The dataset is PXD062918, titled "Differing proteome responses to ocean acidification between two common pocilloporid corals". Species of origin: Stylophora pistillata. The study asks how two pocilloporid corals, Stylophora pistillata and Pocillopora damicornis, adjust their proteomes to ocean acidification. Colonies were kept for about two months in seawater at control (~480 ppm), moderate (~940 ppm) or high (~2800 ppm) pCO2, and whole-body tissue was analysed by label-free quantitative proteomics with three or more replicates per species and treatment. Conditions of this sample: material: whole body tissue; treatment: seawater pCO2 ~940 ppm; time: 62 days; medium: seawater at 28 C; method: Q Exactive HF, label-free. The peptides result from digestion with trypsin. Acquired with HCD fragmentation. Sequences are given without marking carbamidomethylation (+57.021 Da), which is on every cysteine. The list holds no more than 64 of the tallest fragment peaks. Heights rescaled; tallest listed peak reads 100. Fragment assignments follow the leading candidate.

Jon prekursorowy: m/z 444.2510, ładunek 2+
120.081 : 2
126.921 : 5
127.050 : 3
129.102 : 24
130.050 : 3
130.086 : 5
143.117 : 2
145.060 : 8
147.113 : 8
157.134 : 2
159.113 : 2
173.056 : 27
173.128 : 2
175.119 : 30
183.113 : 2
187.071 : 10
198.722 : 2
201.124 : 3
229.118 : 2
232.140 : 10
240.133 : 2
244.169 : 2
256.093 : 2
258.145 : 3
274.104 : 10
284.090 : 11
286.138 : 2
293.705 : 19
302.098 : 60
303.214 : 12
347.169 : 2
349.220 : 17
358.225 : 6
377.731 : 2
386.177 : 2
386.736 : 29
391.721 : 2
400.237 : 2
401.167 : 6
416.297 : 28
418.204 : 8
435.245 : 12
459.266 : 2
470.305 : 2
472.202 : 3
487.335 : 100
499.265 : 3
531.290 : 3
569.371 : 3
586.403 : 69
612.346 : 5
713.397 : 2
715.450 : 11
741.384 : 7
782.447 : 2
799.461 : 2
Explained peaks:
mz,ion
145.060,a2
173.056,b2
175.119,y1
187.071,int GE
201.124,int EV-CO
229.118,int EV
244.169,y4++
274.104,a3
284.090,b3-H2O
286.138,int GEV
293.705,y5++
302.098,b3
303.214,y2
349.220,y6-H2O++
358.225,y6++
377.731,y7-H2O++
386.736,y7++
401.167,b4
416.297,y3
435.245,parent-H2O++
470.305,y4-NH3
472.202,b5
487.335,y4
569.371,y5-NH3
586.403,y5
715.450,y6
Potential peptides:
1. DGEVALKR: 0.99
Theoretical neutral mass: 886.4872 Da; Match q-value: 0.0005; From protein: Rootletin (CROCC, A0A2B4S4W2); Protein positions: 1014-1021; Measured neutral mass: 886.487 Da; Stretches of unproven order: none